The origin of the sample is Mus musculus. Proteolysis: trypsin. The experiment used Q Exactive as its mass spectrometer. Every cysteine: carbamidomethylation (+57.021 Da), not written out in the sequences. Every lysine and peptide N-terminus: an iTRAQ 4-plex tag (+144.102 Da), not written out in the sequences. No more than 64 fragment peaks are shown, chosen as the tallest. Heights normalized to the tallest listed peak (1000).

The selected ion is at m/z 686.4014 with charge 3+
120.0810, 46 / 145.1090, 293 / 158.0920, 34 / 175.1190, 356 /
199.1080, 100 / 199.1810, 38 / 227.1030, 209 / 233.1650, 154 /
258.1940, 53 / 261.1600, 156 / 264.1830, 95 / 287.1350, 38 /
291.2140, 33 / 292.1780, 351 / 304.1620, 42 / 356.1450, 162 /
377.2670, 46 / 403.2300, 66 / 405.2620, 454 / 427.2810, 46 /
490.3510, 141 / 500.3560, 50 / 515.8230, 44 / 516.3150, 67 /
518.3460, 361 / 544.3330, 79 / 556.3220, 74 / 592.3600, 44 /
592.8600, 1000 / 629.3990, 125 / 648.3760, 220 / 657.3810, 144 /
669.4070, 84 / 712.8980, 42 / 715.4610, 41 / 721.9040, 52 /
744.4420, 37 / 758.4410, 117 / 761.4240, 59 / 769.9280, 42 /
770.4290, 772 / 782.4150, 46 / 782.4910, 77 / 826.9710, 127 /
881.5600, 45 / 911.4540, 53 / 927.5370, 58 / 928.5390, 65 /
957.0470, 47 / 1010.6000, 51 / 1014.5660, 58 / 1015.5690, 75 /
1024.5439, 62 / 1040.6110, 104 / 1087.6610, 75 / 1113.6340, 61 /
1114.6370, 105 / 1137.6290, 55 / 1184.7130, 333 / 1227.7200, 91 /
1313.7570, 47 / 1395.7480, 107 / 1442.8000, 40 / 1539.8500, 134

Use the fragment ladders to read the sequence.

With a charge of 3+, the precursor at m/z 686.4014 amounts to 2056.182 Da as a neutral molecule.

y ladder from the C-terminus, baseline water + proton = 19.018:
y1 175.1190: +156.1012 = R
y2 304.1620: +129.0430 = E
y3 403.2300: +99.0680 = V
y4 516.3150: +113.0850 = L/I
y5 629.3990: +113.0840 = L/I
y6 758.4410: +129.0420 = E
y8 1087.6610: +329.2200 = a mass that would fit G + K(+144.10)
y9 1184.7130: +97.0520 = P
y10 1313.7570: +129.0440 = E
y11 1442.8000: +129.0430 = E
y12 1539.8500: +97.0500 = P
From: last y ion; to: whole peptide (MH+); difference: 517.34 = a mass that would fit K(+144.10) + T, after taking off the terminal +144.10

We read the b series from the N-terminus, starting from a proton (1.007):
b1 292.1780: +291.1707 = F with the terminal +144.10
b2 405.2620: +113.0840 = L/I
b3 518.3460: +113.0840 = L/I
b5 744.4420: +226.0960 = a mass that would fit E + P

Putting the steps together: FLLPEEP[329.2200]ELLVER. This is not a full sequence. L is written for L/I.

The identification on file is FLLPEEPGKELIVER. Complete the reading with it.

329.2200: GK(+144.10), 329.218 by calculation
The whole peptide comes to 2056.181 Da, against 2056.182 measured.

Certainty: very high, 99%
Peak annotations: imm F at 120.08, whole tag at 145.11, y1-NH3 at 158.09, y1 at 175.12, internal PE-CO at 199.11, internal PE at 227.10, a1 at 264.18, y2-NH3 at 287.14, b1 at 292.18, y2 at 304.16, internal PEE at 356.15, a2 at 377.27, y3 at 403.23, b2 at 405.26, internal PGK at 427.28, a3 at 490.35, y7²⁺ at 515.82, y4 at 516.32, b3 at 518.35, y8²⁺ at 544.33, internal EPGK at 556.32, y9²⁺ at 592.86, y5 at 629.40, y10-H2O²⁺ at 648.38, y10²⁺ at 657.38, internal PGKEL at 669.41, y11-H2O²⁺ at 712.90, y11²⁺ at 721.90, b5 at 744.44, y6 at 758.44, y12-H2O²⁺ at 761.42, y12²⁺ at 770.43, internal PEEPGK at 782.42, internal PGKELI at 782.49, y13²⁺ at 826.97, y8 at 1087.66, y9 at 1184.71, y10 at 1313.76, y11 at 1442.80, y12 at 1539.85